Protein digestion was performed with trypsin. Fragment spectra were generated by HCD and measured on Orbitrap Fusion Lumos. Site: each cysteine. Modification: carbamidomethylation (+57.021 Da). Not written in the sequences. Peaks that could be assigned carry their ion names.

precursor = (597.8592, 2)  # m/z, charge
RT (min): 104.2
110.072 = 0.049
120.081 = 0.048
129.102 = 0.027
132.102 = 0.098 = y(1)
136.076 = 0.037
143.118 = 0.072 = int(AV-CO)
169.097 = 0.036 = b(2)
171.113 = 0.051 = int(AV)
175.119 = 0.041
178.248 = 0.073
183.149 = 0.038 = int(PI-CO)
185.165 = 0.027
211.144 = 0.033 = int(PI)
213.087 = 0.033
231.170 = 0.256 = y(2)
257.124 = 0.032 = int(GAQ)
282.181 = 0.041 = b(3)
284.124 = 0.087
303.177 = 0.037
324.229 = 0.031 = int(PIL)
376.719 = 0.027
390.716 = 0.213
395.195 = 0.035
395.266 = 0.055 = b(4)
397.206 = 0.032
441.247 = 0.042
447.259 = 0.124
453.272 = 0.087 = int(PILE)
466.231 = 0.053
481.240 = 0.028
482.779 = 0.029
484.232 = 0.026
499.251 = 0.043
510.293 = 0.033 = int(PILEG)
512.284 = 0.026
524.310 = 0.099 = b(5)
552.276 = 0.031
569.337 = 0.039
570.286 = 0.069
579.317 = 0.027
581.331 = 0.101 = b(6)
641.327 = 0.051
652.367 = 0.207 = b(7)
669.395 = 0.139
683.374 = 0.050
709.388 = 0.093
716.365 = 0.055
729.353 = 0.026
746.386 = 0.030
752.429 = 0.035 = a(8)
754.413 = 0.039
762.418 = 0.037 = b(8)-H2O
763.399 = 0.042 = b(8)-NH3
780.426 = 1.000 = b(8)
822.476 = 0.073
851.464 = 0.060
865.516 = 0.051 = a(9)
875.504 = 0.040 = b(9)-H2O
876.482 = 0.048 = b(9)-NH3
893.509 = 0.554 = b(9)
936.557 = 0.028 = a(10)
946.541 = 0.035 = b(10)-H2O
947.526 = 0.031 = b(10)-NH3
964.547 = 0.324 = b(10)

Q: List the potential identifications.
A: APILEGAQLAVL
Chance of being right: 98%
Other possibilities: none found

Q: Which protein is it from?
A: Dissimilatory sulfite reductase alpha subunit (Moth_1601, Q2RI32), residues 368 to 379; the same sequence is also encoded elsewhere (other genes: 1).

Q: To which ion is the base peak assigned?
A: The peak at m/z 780.426 is b(8): the first 8 residues (APILEGAQ), charge 1+.

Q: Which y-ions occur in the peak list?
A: y1 and y2.

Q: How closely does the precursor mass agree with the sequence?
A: The error is +1.6 ppm relative to the theoretical m/z of 597.8583.